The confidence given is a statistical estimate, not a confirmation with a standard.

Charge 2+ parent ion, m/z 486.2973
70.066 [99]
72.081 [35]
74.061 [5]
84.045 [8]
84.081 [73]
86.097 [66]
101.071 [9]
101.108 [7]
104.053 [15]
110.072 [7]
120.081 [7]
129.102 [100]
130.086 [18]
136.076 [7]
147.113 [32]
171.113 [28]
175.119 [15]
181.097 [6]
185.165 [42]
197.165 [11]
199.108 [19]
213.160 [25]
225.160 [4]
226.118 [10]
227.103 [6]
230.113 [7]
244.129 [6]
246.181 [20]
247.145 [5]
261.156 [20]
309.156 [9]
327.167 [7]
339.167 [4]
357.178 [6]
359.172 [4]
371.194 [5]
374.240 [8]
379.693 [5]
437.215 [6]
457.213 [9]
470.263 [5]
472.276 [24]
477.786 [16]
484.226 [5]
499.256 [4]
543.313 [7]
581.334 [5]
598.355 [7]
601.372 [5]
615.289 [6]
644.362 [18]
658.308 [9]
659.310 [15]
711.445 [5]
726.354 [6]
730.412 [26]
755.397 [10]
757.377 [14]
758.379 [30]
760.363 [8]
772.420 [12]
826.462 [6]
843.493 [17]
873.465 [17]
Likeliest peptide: KIEQVLNK
Est. probability: 99%
Competing matches: none
Modifications: none
Theoretical neutral mass: 970.5811 Da
Precursor mass error: -1.1 ppm
Explained intensity: 47%
Bond coverage: 6 of 7
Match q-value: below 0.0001
Neutral mass: 970.580 Da
Marked peaks: 72.081 is imm(V), 84.045 is imm(E-H2O), 84.081 is imm(K-NH3), 86.097 is imm(L/I), 101.071 is imm(Q), 101.108 is a1, 129.102 is y1-H2O, 130.086 is y1-NH3, 147.113 is y1, 225.160 is b2-NH3, 244.129 is y2-NH3, 261.156 is y2, 339.167 is int(EQV-H2O), 357.178 is int(EQV), 371.194 is int(IEQ), 374.240 is y3, 470.263 is int(IEQV), 477.786 is precursor-NH3++, 581.334 is b5-NH3, 598.355 is b5, 601.372 is y5, 711.445 is b6, 730.412 is y6, 826.462 is y7-NH3, 843.493 is y7

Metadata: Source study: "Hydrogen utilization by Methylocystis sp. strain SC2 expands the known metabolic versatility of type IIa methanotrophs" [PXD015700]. Source organism: Methylocystis hydrogenophila. Sample conditions: strain: SC2; material: cells. Digest: trypsin. For these measurements the instrument was Q Exactive.